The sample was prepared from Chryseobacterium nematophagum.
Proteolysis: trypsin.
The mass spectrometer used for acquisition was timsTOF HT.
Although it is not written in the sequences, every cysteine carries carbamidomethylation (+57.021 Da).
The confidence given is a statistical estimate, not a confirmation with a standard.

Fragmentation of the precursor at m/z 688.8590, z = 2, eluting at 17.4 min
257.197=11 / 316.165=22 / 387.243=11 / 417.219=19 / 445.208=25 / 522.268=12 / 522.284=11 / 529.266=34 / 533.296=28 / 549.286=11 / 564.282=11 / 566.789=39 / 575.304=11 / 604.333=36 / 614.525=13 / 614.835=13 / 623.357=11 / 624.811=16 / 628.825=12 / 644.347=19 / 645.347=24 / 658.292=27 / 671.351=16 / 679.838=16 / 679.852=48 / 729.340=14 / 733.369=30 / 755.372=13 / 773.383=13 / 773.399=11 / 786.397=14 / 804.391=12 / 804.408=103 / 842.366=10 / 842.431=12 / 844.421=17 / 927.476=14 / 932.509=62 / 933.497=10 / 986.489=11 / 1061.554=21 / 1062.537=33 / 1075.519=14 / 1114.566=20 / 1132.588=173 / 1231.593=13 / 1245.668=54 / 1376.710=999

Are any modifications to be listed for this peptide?
Yes, the peptide has deamidation on Q10.

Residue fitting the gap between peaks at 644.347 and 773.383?
The interval measures 129.036 and matches glutamate (E), residue mass 129.043.

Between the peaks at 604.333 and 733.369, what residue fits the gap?
That is a gap of 129.036, so it matches glutamate (E) (residue mass 129.043).

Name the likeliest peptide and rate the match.
MLAEKAEAEQ[+0.9840]KK [high, 95%]

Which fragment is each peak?
precursor = 1376.710, y10 = 1132.588, y7 = 804.408, y8 = 932.509, y11 = 1245.668, precursor-H2O(2+) = 679.852, y10(2+) = 566.789, y5 = 604.333, y6 = 733.369, y4 = 533.296, b4 = 445.208, b3 = 316.165, y9 = 1061.554, y10-H2O = 1114.566, b6 = 644.347, a4 = 417.219, b8 = 844.421, y7-H2O = 786.397, b7-H2O = 755.372, b7 = 773.383, y11-NH3(2+) = 614.835, y9-H2O(2+) = 522.268, y2-H2O = 257.197

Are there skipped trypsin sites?
The number of missed sites is 2: after K5 and K11.